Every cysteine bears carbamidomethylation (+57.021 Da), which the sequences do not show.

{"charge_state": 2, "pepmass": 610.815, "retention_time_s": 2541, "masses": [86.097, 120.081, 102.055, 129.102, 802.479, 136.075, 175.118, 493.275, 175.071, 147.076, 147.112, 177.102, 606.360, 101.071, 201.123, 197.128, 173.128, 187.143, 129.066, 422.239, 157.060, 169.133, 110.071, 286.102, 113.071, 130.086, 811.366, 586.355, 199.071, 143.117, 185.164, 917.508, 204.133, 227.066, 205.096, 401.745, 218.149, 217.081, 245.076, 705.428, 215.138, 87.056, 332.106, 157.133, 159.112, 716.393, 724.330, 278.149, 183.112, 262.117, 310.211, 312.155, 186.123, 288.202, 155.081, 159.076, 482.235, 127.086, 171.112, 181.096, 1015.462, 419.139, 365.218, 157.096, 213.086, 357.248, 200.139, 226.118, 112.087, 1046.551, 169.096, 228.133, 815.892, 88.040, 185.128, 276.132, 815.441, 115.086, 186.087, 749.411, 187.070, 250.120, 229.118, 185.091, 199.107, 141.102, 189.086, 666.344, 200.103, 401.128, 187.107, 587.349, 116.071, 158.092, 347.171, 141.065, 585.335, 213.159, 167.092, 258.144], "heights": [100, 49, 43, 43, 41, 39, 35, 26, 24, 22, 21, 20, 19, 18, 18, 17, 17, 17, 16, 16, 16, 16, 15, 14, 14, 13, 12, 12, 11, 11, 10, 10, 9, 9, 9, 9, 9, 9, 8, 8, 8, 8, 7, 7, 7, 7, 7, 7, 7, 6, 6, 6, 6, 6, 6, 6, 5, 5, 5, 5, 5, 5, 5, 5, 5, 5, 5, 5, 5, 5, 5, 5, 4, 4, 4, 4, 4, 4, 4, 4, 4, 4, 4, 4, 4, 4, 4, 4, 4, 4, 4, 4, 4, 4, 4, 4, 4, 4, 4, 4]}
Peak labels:
m/z 86.097: imm(L/I)
m/z 88.040: imm(D)
m/z 102.055: imm(E)
m/z 120.081: imm(F)
m/z 129.102: y1-H2O
m/z 130.086: y1-NH3
m/z 147.076: a2
m/z 147.112: y1
m/z 157.060: b2-H2O
m/z 175.071: b2
m/z 200.139: y2-H2O
m/z 201.123: y2-NH3
m/z 218.149: y2
m/z 276.132: internal AGF
m/z 286.102: b3-H2O
m/z 310.211: internal PVI
m/z 312.155: internal DPV
m/z 332.106: internal SED
m/z 347.171: internal AGFA
m/z 365.218: y3
m/z 401.128: b4-H2O
m/z 401.745: y8^2
m/z 419.139: b4
m/z 422.239: y4
m/z 493.275: y5
m/z 585.335: internal PVIAGF
m/z 606.360: y6
m/z 705.428: y7
m/z 802.479: y8
m/z 917.508: y9
m/z 1046.551: y10
Interpretation: SSEDPVIAGFAK (strong, 90%)
Modified residues: none
Calculated monoisotopic mass: 1219.6085 Da
Bond coverage: 10 of 11
Protein: Eukaryotic translation initiation factor 3 subunit K (PTTT1_LOCUS47683, A0A8J9X6L1)
Residues: 164-175
Protein's organism: Phaeodactylum tricornutum
Observed mass: 1219.615 Da

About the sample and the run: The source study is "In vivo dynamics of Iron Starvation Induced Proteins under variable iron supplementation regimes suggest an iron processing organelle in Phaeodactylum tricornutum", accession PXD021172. The sample was taken from Phaeodactylum tricornutum. Conditions of this sample: material: cells. Cleavage enzyme: trypsin. The measurements were made on Q Exactive Plus.